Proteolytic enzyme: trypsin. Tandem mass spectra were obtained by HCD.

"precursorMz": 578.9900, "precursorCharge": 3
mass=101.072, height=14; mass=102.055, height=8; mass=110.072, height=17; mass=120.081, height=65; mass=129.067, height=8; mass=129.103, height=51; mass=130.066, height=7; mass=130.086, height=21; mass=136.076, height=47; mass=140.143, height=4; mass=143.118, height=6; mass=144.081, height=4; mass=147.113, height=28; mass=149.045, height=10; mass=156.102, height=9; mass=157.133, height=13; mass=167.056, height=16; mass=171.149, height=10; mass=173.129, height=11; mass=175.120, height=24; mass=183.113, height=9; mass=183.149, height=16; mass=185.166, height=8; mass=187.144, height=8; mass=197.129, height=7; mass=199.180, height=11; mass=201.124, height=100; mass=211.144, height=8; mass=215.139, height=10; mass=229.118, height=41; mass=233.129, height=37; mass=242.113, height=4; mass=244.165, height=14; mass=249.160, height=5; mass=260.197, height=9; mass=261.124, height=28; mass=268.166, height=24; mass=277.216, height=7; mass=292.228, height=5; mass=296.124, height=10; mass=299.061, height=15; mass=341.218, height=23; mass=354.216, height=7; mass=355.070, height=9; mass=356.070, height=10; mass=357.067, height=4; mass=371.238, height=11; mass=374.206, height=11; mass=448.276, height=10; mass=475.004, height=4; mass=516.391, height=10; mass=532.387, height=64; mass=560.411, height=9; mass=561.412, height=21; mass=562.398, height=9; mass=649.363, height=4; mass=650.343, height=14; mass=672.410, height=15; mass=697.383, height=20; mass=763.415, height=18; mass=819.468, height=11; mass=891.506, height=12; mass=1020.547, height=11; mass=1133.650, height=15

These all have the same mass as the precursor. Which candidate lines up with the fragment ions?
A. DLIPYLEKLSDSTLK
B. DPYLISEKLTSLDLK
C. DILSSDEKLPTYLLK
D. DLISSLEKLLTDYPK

Answer A: DLIPYLEKLSDSTLK. Per candidate, the matched b and y ions number 10 for A, 3 for B, 5 for C and 4 for D.

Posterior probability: 0.99
Peak identities: 102.055 is immonium E, 129.103 is y1-H2O, 130.086 is y1-NH3, 136.076 is immonium Y, 147.113 is y1, 201.124 is a2, 229.118 is b2, 260.197 is y2, 374.206 is int(IPY), 448.276 is y4, 650.343 is y6, 697.383 is y12^2, 763.415 is y7, 891.506 is y8, 1020.547 is y9, 1133.650 is y10